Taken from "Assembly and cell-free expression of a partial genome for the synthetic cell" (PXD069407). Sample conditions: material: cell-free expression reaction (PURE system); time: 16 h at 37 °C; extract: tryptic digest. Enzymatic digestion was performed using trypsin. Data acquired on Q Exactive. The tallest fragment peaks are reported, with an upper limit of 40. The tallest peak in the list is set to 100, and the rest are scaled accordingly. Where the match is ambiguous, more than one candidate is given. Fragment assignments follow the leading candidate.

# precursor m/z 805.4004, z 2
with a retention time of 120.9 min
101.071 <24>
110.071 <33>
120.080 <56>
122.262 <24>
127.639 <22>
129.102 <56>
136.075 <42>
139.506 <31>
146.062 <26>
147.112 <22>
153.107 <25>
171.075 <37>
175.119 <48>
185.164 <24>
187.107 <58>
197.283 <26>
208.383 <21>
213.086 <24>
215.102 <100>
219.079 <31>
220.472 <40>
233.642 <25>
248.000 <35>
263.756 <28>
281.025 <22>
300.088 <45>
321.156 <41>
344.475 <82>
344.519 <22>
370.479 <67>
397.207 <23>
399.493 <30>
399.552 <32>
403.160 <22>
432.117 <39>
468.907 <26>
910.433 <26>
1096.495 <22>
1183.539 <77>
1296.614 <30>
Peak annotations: imm. F = 120.080, y1+ = 175.119, a2+ = 187.107, b2+ = 215.102, y8+ = 910.433, y10+ = 1096.495, y11+ = 1183.539, y12+ = 1296.614
Proposed sequence: DVVISDALTFMAGDR [highly likely]
Error: +2.8 ppm; Matched intensity: 28%; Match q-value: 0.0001; Protein: Peptide chain release factor 3 (prfC, P0A7I6); Protein positions: 339-353; Order not fixed by the main ion series: D1-V2, D6-A7, L8-D14